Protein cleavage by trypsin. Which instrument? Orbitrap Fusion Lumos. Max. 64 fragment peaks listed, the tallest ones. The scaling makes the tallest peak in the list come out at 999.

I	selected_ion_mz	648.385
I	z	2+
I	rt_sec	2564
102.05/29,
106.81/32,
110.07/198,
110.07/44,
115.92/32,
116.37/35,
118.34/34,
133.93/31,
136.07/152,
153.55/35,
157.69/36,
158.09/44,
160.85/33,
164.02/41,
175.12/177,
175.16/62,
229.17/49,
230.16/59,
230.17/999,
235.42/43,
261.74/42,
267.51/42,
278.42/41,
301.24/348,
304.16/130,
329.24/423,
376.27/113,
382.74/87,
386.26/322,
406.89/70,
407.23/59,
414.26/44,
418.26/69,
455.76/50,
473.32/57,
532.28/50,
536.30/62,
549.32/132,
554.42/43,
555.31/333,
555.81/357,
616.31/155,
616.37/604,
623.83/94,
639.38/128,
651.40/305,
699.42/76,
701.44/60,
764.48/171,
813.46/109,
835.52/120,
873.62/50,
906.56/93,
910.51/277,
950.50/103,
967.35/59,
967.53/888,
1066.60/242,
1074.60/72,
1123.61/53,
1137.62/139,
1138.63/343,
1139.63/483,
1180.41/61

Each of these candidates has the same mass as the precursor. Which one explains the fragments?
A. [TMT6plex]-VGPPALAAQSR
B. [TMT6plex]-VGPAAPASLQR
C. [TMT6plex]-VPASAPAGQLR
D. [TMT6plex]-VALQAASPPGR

A
b and y ions matched in the spectrum: 13 for A, 8 for B, 3 for C and 3 for D.

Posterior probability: 99%
What each peak is: 158.09: y1-NH3, 175.12: y1, 230.17: cleaved tag, 301.24: a1, 329.24: b1, 386.26: b2, 407.23: y8^2, 455.76: y9^2, 532.28: y5, 639.38: prec-H2O^2, 651.40: b5, 764.48: b6, 813.46: y8, 835.52: b7, 906.56: b8, 910.51: y9, 950.50: y10-NH3, 967.53: y10